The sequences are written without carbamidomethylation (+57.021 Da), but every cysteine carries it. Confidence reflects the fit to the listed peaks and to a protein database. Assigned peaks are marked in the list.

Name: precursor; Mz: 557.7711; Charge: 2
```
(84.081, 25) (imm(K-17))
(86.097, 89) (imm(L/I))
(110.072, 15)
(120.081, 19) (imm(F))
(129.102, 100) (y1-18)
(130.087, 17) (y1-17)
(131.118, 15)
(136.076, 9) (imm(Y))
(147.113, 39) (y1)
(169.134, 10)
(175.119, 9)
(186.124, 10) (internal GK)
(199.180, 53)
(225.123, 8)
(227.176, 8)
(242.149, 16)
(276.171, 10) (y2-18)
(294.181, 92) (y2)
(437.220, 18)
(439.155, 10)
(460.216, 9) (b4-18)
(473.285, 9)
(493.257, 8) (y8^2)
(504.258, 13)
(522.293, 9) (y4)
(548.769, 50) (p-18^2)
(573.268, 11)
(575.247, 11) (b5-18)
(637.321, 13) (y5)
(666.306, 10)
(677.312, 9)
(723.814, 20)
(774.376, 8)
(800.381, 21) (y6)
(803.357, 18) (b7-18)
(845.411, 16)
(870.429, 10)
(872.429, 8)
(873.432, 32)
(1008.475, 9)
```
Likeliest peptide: EGKYDLDFK
Chance of being right: 90%
Alternatives: none close
Calculated monoisotopic mass: 1113.5342 Da | Precursor mass error: -5.9 ppm | Intensity explained: 63% | Backbone bonds with an ion: 6 of 8 | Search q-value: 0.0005 | Protein: Enolase (PSYICH_LOCUS12029, A0A9P0GK15) | Observed mass: 1113.528 Da

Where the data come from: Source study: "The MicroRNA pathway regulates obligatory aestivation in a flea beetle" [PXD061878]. The specimen is from Psylliodes chrysocephalus. Experimental condition: material: whole body, adult females (pool of 4). enzyme=trypsin. Which instrument and fragmentation? Q Exactive and HCD.